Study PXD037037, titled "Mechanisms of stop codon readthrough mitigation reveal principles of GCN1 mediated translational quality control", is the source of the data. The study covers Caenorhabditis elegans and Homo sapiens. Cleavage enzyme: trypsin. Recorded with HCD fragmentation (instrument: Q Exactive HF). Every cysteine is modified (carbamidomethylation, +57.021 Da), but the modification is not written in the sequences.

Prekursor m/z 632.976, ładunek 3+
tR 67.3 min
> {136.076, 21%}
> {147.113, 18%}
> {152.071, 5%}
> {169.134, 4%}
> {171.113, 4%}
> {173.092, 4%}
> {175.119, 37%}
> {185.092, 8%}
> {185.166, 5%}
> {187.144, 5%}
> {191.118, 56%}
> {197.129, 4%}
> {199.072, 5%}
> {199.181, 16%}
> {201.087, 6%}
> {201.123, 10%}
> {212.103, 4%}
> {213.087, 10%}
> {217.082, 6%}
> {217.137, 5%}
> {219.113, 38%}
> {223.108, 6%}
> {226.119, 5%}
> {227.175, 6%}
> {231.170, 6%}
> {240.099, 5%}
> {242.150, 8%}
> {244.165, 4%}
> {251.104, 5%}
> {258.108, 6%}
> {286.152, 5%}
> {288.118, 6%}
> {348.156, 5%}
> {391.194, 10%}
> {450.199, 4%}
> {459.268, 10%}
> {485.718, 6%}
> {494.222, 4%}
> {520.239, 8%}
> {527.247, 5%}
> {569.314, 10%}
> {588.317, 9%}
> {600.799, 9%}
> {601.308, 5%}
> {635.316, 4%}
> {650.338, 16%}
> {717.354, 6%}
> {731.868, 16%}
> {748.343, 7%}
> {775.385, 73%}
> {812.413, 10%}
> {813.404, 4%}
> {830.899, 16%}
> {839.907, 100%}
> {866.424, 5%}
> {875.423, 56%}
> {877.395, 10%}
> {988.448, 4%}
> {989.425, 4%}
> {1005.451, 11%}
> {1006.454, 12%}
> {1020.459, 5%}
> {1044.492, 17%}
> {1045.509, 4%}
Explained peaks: 175.119 -> y1 | 459.268 -> y4 | 717.354 -> y6 | 1044.492 -> y9 | 600.799 -> y10++ | 650.338 -> y11++ | 731.868 -> y12++ | 775.385 -> y13++ | 839.907 -> y14++ | 875.423 -> y15++ | 219.113 -> b2 | 348.156 -> b3 | 748.343 -> b13++ | 286.152 -> y2-NH3 | 830.899 -> y14-H2O++ | 866.424 -> y15-H2O++ | 191.118 -> a2 | 173.092 -> AE-CO internal | 199.072 -> ES-H2O internal | 201.087 -> AE internal | 217.082 -> ES internal | 223.108 -> SY-CO internal | 251.104 -> SY internal | 288.118 -> AES internal | 136.076 -> imm. Y
Candidates: {"FAESYVRPETEEGVQR": "99%"}
Mods: none | Calculated mass: 1895.9014 Da | Cleavages seen: 11 of 15 | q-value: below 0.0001 | Order taken from the database: P8-T10, V14-Q15